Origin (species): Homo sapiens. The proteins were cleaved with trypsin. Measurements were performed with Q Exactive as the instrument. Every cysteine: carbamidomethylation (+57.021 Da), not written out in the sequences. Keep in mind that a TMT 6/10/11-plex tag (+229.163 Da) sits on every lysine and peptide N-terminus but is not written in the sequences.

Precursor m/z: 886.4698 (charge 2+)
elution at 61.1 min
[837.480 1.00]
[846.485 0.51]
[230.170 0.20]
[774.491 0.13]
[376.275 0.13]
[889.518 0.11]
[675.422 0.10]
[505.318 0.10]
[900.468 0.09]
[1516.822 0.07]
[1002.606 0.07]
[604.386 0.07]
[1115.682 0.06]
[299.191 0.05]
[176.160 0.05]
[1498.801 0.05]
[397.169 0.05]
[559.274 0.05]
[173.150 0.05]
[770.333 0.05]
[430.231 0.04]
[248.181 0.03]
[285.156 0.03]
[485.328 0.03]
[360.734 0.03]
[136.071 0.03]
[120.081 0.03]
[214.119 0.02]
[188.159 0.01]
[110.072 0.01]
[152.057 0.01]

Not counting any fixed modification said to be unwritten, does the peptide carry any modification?
Yes. What should be reported: phosphorylation on S1.

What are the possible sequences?
S(ph)MELIDVAVEK
Certainty: almost certain

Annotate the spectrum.
- whole tag, 230.17
- y1, 376.28
- b1, 397.17
- b2-98, 430.23
- y2, 505.32
- b3-98, 559.27
- y3, 604.39
- y4, 675.42
- b4, 770.33
- y5, 774.49
- p-98(2+), 837.48
- y6, 889.52
- b6-98, 900.47
- y7, 1002.61
- y8, 1115.68

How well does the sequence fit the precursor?
The error is +0.3 ppm, given a calculated m/z of 886.4695.

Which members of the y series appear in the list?
y1, y2, y3, y4, y5, y6, y7 and y8.

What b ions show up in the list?
b1 and b4.

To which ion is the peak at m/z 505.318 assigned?
The annotation at m/z 505.318 is y2, which stands for the last 2 residues (EK), charge 1+.